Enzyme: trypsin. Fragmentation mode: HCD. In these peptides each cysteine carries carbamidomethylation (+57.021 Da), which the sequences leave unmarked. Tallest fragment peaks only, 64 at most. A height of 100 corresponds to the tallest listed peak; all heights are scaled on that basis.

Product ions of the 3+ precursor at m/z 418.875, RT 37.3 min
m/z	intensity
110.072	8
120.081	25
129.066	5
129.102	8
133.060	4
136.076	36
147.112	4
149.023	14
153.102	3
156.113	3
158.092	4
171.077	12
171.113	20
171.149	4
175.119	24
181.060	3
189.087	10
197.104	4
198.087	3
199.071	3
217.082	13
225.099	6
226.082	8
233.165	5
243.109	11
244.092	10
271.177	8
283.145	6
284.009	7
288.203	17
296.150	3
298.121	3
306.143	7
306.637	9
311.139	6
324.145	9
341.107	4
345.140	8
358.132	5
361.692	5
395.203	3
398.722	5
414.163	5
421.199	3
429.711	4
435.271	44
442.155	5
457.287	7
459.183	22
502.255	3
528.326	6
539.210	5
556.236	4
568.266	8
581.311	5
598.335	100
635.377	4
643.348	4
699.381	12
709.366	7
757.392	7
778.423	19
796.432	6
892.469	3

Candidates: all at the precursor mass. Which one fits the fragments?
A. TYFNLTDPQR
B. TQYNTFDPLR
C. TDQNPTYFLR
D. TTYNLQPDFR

Option C: TDQNPTYFLR. How many b and y ions match? 1 for A, 2 for B, 11 for C and 1 for D.

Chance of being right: 99%
Peak identities: 598.335 -> y4, 435.271 -> y3, 136.076 -> imm(Y), 120.081 -> imm(F), 175.119 -> y1, 459.183 -> b4, 778.423 -> y6-H2O, 288.203 -> y2, 217.082 -> b2, 699.381 -> y5, 243.109 -> internal QN, 189.087 -> a2, 244.092 -> internal DQ, 345.140 -> b3, 271.177 -> y2-NH3, 283.145 -> internal YF-CO, 311.139 -> internal YF, 796.432 -> y6, 398.722 -> y6^2, 539.210 -> b5-NH3, 581.311 -> y4-NH3, 442.155 -> b4-NH3, 158.092 -> y1-NH3, 556.236 -> b5, 892.469 -> y7-H2O, 199.071 -> b2-H2O